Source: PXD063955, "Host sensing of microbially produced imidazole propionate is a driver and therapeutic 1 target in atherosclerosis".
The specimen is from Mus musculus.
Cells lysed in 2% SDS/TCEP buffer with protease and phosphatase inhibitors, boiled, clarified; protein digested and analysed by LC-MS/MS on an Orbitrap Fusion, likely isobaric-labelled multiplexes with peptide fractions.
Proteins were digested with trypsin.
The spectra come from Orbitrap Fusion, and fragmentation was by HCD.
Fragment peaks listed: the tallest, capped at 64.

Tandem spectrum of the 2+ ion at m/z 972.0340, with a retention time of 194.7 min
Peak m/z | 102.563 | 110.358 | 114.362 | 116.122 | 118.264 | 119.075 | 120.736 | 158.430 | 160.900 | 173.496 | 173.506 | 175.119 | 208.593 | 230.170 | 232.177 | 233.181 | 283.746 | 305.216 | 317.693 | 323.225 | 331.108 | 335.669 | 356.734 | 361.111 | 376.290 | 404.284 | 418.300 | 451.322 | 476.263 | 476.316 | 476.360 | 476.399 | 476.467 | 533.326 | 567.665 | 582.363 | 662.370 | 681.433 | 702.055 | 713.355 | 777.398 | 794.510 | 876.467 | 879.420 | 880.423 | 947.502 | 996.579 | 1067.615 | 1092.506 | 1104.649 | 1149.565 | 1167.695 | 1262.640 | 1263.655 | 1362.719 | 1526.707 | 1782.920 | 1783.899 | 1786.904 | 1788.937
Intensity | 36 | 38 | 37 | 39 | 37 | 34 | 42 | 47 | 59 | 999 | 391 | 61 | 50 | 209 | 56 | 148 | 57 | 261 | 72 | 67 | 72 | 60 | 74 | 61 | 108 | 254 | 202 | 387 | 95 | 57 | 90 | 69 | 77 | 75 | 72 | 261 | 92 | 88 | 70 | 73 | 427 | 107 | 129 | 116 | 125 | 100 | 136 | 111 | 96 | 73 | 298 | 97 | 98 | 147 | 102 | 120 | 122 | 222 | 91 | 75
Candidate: [+304.2071]-VEEDVASDLVMK[+304.2071] - 0.99
PTMs: a TMTpro tag on the N-terminus and a TMTpro tag on K12
Molecular formula: C72[13C]14H145N15[15N]4O28S
Calculated monoisotopic mass: 1942.0578 Da
Explained intensity: 37%
Backbone bonds with an ion: 10 of 11
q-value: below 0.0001
From protein: UDP-glucose:glycoprotein glucosyltransferase 1 (Uggt1, Q6P5E4)
Protein positions: 938-949
Organism: Mus musculus
Order not fixed by the main ion series: S7-D8
Interpreted peaks: 305.216 cleaved tag, 376.290 a1+, 404.284 b1+, 451.322 y1+, 533.326 b2+, 582.363 y2+, 662.370 b3+, 681.433 y3+, 777.398 b4+, 794.510 y4+, 876.467 b5+, 947.502 b6+, 996.579 y6+, 1067.615 y7+, 1149.565 b8+, 1262.640 b9+